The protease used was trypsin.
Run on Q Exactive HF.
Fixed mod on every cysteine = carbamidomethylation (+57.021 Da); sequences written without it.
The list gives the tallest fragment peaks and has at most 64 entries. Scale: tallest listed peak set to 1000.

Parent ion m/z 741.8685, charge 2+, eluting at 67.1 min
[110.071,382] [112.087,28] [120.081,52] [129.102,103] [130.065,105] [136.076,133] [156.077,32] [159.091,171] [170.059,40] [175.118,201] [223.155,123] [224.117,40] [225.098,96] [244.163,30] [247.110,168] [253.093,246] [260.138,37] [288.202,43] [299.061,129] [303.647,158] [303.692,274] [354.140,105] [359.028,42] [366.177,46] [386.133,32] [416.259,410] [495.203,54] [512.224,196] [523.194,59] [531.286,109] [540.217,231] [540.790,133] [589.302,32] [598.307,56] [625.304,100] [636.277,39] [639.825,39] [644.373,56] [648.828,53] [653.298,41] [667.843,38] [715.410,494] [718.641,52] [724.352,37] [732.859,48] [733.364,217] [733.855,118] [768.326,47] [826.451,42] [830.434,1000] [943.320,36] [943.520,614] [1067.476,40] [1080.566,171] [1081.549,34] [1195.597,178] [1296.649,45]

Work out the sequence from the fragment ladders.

With a charge of 2+, the precursor at m/z 741.8685 amounts to 1481.722 Da as a neutral molecule.

Stepping through the y ions from the C-terminus, beginning from water plus a proton (19.018):
y1 175.118: +156.100 = R
y2 288.202: +113.084 = L/I
y3 416.259: +128.057 = Q
y4 531.286: +115.027 = D
y5 644.373: +113.087 = L/I
y6 715.410: +71.037 = A
y7 830.434: +115.024 = D
y8 943.520: +113.086 = L/I
y9 1080.566: +137.046 = H
y10 1195.597: +115.031 = D
y11 1296.649: +101.052 = T
MH+ exceeds the last y ion by 186.08, corresponding to W

b-ion series, N-terminus onward, starting at 1.007 (a proton):
b(n) 540.217: +539.210 = an open gap
b(n) 653.298: +113.081 = L/I
b(n) 768.326: +115.028 = D
b(n) 1067.476: +299.150 = a gap that fits L/I + W (order open)
MH+ minus water minus the last b ion: 397.24 = an open gap

The peptide comes out as WTDHIDALDQLR, calculated mass 1481.726 Da. Caveat: nothing in these steps tells L from I.

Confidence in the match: secure
Labelled peaks:
175.118 → y1
288.202 → y2
416.259 → y3
531.286 → y4
644.373 → y5
715.410 → y6
830.434 → y7
943.520 → y8
1080.566 → y9
540.790 → y9^2+
1195.597 → y10
598.307 → y10^2+
1296.649 → y11
648.828 → y11^2+
540.217 → b4
653.298 → b5
768.326 → b6
1067.476 → b9
589.302 → y10-H2O^2+
639.825 → y11-H2O^2+
260.138 → a2
512.224 → a4
625.304 → a5
732.859 → p-H2O^2+
225.098 → int. DH-CO
253.093 → int. DH
354.140 → int. TDH
366.177 → int. DHI
110.071 → H immonium
112.087 → R-NH3 immonium
159.091 → W immonium